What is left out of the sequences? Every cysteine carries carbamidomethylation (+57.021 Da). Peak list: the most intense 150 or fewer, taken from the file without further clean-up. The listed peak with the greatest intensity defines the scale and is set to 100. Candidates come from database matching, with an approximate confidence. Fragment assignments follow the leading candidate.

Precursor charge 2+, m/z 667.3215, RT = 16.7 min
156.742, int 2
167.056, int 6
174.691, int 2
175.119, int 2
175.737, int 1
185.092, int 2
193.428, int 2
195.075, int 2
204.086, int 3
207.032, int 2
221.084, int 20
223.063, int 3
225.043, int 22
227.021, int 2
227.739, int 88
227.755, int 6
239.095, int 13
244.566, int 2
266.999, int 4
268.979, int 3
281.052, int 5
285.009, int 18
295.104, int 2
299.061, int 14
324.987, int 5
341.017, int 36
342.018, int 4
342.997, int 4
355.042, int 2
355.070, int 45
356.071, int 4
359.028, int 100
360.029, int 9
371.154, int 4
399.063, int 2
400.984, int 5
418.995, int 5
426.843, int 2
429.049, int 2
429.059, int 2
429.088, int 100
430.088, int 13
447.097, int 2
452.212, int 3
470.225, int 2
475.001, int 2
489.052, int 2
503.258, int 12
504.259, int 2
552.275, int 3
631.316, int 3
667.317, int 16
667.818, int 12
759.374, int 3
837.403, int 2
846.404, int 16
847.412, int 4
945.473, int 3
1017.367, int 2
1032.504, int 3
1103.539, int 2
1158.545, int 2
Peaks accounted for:
m/z 175.119: y1
m/z 371.154: b4-H2O
m/z 470.225: b5-H2O
m/z 503.258: y5
m/z 504.259: y5 M+1
m/z 552.275: y11²⁺
m/z 631.316: y6
m/z 667.317: prec²⁺
m/z 667.818: prec²⁺ M+1
m/z 759.374: y7
m/z 846.404: y8
m/z 847.412: y8 M+1
m/z 945.473: y9
m/z 1032.504: y10
m/z 1103.539: y11
Best hit: ETASVSQQPGSSR
Conf.: 90%
Also possible: n/a
Elemental formula: C52H88N18O23 | Mass error: +1.1 ppm | Intensity explained: 13% | Bond coverage: 8 of 12 | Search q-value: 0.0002 | Order taken from the database: E1-T2, P9-S12

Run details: Digestion enzyme: trypsin. Precursor fragmentation: HCD.